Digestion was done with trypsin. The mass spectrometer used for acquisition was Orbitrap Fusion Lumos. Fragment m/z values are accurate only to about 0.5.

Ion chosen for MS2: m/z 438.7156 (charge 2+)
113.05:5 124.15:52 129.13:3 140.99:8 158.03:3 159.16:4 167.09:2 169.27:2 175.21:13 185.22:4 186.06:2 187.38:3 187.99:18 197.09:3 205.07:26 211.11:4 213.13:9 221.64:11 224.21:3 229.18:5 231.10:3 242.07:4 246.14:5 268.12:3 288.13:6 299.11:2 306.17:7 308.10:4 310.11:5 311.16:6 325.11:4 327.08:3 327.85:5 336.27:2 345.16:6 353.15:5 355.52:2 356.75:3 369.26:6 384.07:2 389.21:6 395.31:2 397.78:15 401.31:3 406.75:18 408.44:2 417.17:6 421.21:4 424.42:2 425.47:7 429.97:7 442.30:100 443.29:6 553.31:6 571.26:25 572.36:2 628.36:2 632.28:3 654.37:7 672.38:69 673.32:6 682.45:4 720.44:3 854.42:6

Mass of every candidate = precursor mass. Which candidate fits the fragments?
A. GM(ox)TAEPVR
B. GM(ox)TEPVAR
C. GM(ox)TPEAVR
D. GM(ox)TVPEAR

Best fit: B
Totals of matched b and y ions: 6 for A, 10 for B, 7 for C and 7 for D.

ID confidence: 0.99
Marked peaks: y4 (442.30), y6 (672.38), b2 (205.07), y5 (571.26), y1 (175.21), y4²⁺ (221.64), b3 (306.17), y6-H2O (654.37), y4 iso1 (443.29), b3-H2O (288.13), b4-H2O (417.17), y3 (345.16), y5-H2O (553.31), y6 iso1 (673.32), y2 (246.14), y2-NH3 (229.18), y5 iso1 (572.36)